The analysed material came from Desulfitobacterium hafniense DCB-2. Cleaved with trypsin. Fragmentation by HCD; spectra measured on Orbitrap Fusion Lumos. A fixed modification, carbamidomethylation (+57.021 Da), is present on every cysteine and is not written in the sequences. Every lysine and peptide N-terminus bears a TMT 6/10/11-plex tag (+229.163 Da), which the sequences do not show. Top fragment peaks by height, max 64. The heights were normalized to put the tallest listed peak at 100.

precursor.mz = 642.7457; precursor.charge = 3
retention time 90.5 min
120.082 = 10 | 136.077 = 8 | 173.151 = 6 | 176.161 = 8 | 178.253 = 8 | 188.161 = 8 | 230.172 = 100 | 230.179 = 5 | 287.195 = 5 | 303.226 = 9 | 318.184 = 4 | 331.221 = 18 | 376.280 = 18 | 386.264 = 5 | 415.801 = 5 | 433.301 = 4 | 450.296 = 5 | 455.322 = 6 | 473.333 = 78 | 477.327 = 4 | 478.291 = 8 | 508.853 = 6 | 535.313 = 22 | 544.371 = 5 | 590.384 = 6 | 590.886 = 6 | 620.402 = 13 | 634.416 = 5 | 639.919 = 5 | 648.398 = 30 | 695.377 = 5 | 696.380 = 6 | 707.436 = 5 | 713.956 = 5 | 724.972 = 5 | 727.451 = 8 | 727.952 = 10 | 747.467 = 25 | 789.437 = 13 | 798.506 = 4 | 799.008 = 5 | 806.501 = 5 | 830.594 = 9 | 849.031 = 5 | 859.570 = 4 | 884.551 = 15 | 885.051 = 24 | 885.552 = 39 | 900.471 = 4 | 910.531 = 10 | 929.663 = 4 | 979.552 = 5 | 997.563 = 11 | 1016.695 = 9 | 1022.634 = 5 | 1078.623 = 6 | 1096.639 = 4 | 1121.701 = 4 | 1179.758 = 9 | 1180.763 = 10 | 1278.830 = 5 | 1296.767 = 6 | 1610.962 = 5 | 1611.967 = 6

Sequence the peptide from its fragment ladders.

Precursor m/z 642.7457 at 3+ works out to 1925.215 Da neutral mass.

Reading from the C-terminal end, the y series starts at water plus a proton (19.018):
y1 376.280: +357.262 = K(+229.16)
y2 473.333: +97.053 = P
y3 830.594: +357.261 = K(+229.16)
y4 929.663: +99.069 = V
y5 1016.695: +87.032 = S
y6 1179.758: +163.063 = Y
y7 1278.830: +99.072 = V
Subtracting the last y ion from MH+: 647.39 = a gap, not read here

In the b series, reading runs from the N-terminus and begins at a proton (1.007):
b1 331.221: +330.214 = T with the terminal +229.16
b2 478.291: +147.070 = F
b3 535.313: +57.022 = G
b4 648.398: +113.085 = L/I
b5 747.467: +99.069 = V
b6 910.531: +163.064 = Y
b7 997.563: +87.032 = S
b8 1096.639: +99.076 = V
From: last b ion; to: whole peptide (MH+ - H2O); difference: 811.57 = a gap, not read here

The assignment is TFGIVYSVKPK, and calculation gives its mass as 1925.196 Da. These steps cannot tell L from I.

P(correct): 0.99
Ions assigned: y1 = 376.280 | y2 = 473.333 | y3 = 830.594 | y3^2+ = 415.801 | y4 = 929.663 | y5 = 1016.695 | y5^2+ = 508.853 | y6 = 1179.758 | y6^2+ = 590.384 | y7 = 1278.830 | y7^2+ = 639.919 | y9^2+ = 724.972 | y10^2+ = 798.506 | b1 = 331.221 | b2 = 478.291 | b3 = 535.313 | b4 = 648.398 | b5 = 747.467 | b6 = 910.531 | b7 = 997.563 | b8 = 1096.639 | b9^2+ = 727.451 | y2-18 = 455.322 | b7-18 = 979.552 | b8-18 = 1078.623 | a1 = 303.226 | a2 = 450.296 | a4 = 620.402 | internal-FGI = 318.184 | internal-SVK = 544.371 | internal-YSVK = 707.436 | imm. F = 120.082 | imm. Y = 136.077 | cleaved tag = 230.172 | y6^2+ 13C = 590.886 | b9^2+ 13C = 727.952 | y10^2+ 13C = 799.008 | y6 13C = 1180.763